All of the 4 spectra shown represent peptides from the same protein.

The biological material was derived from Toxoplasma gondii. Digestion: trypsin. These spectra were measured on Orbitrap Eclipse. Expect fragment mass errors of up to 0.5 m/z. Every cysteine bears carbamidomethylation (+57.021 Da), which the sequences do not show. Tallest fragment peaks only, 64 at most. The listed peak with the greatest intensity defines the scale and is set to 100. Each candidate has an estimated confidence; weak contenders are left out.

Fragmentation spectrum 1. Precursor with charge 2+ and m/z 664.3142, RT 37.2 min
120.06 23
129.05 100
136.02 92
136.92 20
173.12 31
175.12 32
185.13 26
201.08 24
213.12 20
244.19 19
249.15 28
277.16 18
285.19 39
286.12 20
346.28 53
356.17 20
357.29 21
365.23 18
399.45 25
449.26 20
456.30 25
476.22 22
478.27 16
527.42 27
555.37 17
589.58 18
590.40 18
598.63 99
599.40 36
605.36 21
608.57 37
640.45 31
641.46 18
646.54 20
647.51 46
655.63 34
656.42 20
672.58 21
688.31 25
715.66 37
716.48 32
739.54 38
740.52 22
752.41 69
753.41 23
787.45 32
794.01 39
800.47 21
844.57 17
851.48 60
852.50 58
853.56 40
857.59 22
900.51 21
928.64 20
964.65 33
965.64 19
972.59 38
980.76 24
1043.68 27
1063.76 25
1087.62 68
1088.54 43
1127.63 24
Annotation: y1 175.12, y5 605.36, y6 752.41, y7 851.48, y8 964.65, y9 1127.63, b2 201.08, b3-H2O 346.28, a2 173.12, a4 449.26, p-H2O(2+) 655.63, Y immonium 136.02, y6 isotope 753.41, y8 isotope 965.64
Candidate: VTYLVM(+15.99)DEADR, very strong, 99%

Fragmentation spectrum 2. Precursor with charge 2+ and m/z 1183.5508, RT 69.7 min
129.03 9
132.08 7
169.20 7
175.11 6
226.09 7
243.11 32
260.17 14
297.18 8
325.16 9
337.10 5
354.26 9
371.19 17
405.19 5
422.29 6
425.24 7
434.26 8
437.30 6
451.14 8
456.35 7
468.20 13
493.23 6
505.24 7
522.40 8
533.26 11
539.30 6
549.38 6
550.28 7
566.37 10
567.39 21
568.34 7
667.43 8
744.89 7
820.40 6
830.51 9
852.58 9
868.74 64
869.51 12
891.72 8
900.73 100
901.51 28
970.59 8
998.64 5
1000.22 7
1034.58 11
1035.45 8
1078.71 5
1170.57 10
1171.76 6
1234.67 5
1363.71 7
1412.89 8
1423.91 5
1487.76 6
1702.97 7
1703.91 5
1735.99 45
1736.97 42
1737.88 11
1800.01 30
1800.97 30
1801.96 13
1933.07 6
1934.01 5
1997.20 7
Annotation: y1 175.11, y5 493.23, y7 667.43, y8 830.51, y10 1034.58, y12 1234.67, y13 1363.71, y16 1702.97, y17 1800.01, y17(2+) 900.73, y19(2+) 998.64, b2 129.03, b3 243.11, b4 371.19, b5 468.20, b6 567.39, y17-H2O(2+) 891.72, b3-NH3 226.09, b4-NH3 354.26, b5-NH3 451.14, b6-H2O 549.38, b6-NH3 550.28, a6 539.30, a19 1933.07, b6 isotope 568.34, y10 isotope 1035.45, y16 isotope 1703.91, y17 isotope 1800.97
Candidate: GANQPVPPELESLGM(+15.99)YSSSSSGR, very strong, 99%

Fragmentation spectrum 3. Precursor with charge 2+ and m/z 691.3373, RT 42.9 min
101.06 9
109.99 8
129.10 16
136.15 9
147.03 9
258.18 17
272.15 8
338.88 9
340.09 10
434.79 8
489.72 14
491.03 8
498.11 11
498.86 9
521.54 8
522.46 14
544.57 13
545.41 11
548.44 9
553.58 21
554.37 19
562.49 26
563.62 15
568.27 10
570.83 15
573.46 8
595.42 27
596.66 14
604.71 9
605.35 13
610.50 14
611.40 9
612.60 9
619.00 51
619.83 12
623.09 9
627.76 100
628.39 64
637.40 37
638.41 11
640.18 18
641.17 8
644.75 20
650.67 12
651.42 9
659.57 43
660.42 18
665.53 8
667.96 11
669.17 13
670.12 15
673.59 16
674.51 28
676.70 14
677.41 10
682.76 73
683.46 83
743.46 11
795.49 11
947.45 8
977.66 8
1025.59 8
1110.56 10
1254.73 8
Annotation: y1 147.03, y4 568.27, y6 795.49, y8 1025.59, y10(2+) 627.76, b2 258.18, y1-H2O 129.10, b3-NH3 340.09, a1 101.06, p-H2O(2+) 682.76, Y immonium 136.15
Candidate: QEVMVVQEYEK, strong, 90%

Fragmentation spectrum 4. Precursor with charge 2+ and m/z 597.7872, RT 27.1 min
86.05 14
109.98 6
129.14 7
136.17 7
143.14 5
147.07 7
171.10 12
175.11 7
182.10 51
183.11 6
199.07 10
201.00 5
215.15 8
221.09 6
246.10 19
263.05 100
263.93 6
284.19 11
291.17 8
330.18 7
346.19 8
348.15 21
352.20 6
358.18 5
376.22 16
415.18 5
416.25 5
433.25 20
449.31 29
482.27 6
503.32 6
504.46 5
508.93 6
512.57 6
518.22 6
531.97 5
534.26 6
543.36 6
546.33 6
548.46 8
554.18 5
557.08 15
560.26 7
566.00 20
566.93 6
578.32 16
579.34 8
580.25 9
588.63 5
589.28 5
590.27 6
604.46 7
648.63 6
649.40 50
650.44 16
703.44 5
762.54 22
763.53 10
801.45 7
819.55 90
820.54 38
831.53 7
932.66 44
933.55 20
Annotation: y1 147.07, y3 291.17, y5 449.31, y6 578.32, y7 649.40, y8 762.54, y9 819.55, y10 932.66, b2 263.05, b3 376.22, b4 433.25, b5 546.33, y1-H2O 129.14, y4-H2O 330.18, y6-H2O 560.26, y9-H2O 801.45, b2-NH3 246.10, b3-H2O 358.18, b4-H2O 415.18, a3 or y4 348.15, L/I immonium 86.05, y6 isotope 579.34, y7 isotope 650.44, y8 isotope 763.53, y9 isotope 820.54, y10 isotope 933.55
Candidate: DM(+15.99)IGIAETGSGK, very strong, 99%

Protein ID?
RNA helicase (DDX17, S8EZK1).

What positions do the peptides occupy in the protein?
DMIGIAETGSGK (168-179), VTYLVMDEADR (277-287), QEVMVVQEYEK (351-361), GANQPVPPELESLGMYSSSSSGR (496-518).

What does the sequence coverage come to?
In residues: 57 of 550, or 10%.